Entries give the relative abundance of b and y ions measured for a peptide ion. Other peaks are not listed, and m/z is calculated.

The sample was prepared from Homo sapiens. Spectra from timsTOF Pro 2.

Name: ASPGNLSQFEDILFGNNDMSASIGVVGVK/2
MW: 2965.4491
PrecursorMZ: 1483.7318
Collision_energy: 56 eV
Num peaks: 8
303.203 34 y3
558.361 59 y6
671.445 58 y7
758.477 100 y8
916.546 31 y10
1031.479 71 b10
1276.657 36 y13
1372.674 50 b13

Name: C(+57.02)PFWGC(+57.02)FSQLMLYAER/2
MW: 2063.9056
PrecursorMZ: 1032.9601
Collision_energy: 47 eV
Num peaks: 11
375.199 100 y3
405.159 94 b3
538.262 50 y4
591.238 56 b4
648.260 73 b5
651.346 74 y5
895.471 39 y7
1042.391 35 b8
1110.561 19 y9
1257.630 59 y10
1474.682 44 y12

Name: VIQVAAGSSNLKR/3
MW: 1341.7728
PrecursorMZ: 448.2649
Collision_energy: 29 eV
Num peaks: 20
303.214 8 y2
309.190 33 y5++
341.218 19 b3
352.706 22 y6++
381.217 28 y7++
416.298 19 y3
416.735 30 y8++
440.287 13 b4
452.254 55 y9++
501.788 25 y10++
530.341 33 y4
565.817 25 y11++
582.361 7 b6
617.373 24 y5
704.405 29 y6
761.426 100 y7
832.464 74 y8
903.501 86 y9
1002.569 16 y10
1130.628 12 y11

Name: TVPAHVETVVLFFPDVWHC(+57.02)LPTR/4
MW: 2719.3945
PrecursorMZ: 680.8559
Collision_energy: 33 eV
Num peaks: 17
373.219 36 y3
392.200 58 y6++
467.753 68 b9++
485.240 100 y7++
486.303 27 y4
640.814 41 y10++
714.348 42 y11++
734.383 43 b7
783.393 54 y6
787.882 51 y12++
835.431 51 b8
844.424 72 y13++
934.499 69 b9
969.472 22 y7
1033.568 15 b10
1183.568 20 y9
1280.620 42 y10

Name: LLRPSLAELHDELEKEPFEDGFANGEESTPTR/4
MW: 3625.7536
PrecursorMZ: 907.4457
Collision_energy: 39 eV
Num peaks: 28
373.219 89 y3
474.267 66 y4
531.247 6 y10++
561.299 100 y5
565.838 81 b10++
623.351 65 b11++
687.872 33 b12++
690.342 80 y6
744.414 26 b13++
819.384 49 y7
876.406 29 y8
877.387 53 y16++
880.525 23 b8
990.449 53 y9
993.609 56 b9
1059.565 84 b18++
1061.486 31 y10
1070.477 66 y19++
1124.086 55 b19++
1181.600 36 b20++
1191.540 91 y21++
1208.554 6 y11
1249.054 53 y22++
1265.576 59 y12
1283.645 38 b22++
1319.163 41 b23++
1380.603 49 y13
1656.714 43 y15

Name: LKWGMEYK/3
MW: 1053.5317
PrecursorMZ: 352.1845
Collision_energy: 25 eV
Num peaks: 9
310.176 16 y2
407.184 35 y6++
439.219 27 y3
471.231 46 y7++
485.287 28 b4
570.259 36 y4
616.328 28 b5
627.281 100 y5
813.360 22 y6

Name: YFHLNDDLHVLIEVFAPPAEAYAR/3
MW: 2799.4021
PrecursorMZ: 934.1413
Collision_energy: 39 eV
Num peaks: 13
578.265 62 b9++
740.883 100 b12++
777.389 54 y7
854.938 52 b14++
874.442 54 y8
928.473 52 b15++
945.479 61 y9
963.991 44 b16++
1018.463 30 b8
1092.547 39 y10
1191.616 33 y11
1278.134 51 b22++
1433.742 6 y13

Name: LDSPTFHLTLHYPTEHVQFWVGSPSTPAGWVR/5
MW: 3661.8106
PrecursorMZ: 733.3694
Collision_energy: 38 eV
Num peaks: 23
229.118 38 b2
343.193 69 y6++
393.716 39 y7++
437.233 14 y8++
460.267 46 y3
485.759 53 y9++
517.288 44 y4
588.325 34 y5
685.378 100 y6
713.362 46 b12++
786.426 80 y7
798.378 47 b7
873.458 37 y8
887.457 30 y16++
911.462 34 b8
945.463 44 b16++
955.987 40 y17++
994.997 25 b17++
1059.026 30 b18++
1114.564 5 y11
1132.560 37 b19++
1225.600 36 b20++
1269.619 17 y22++